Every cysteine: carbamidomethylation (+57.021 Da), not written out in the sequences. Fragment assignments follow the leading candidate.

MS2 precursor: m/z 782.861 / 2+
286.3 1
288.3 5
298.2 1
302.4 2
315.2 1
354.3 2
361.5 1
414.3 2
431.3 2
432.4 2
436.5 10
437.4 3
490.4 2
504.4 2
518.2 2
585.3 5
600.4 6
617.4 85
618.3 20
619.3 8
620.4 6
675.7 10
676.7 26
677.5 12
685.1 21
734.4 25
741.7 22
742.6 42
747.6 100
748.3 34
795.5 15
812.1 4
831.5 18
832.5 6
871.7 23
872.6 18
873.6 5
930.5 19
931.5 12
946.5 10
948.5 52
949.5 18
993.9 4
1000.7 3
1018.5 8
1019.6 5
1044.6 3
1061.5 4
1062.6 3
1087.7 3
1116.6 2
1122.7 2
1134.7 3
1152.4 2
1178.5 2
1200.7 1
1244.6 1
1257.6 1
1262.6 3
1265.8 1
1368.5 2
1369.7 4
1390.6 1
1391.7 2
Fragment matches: 431.3: y3, 617.4: y4, 831.5: y6, 946.5: y7, 1061.5: y8, 504.4: b4, 619.3: b5, 734.4: b6, 948.5: b8, 1134.7: b9, 1262.6: b10, 1044.6: y8-NH3, 930.5: b8-H2O, 1116.6: b9-H2O, 1244.6: b10-H2O, 618.3: y4 iso1, 832.5: y6 iso1, 949.5: b8 iso1, 1062.6: y8 iso1
Peptide: EAFRDDVDWQQR (0.99)
Calculated mass: 1563.7066 Da; Explained intensity: 39%; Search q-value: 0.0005; Residues the ladder does not order: E1-R4, V7-D8, Q11-R12

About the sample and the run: Proteins were digested with trypsin. The instrument was LTQ Orbitrap Velos. Fragment masses are of low resolution, good to about 0.5 m/z.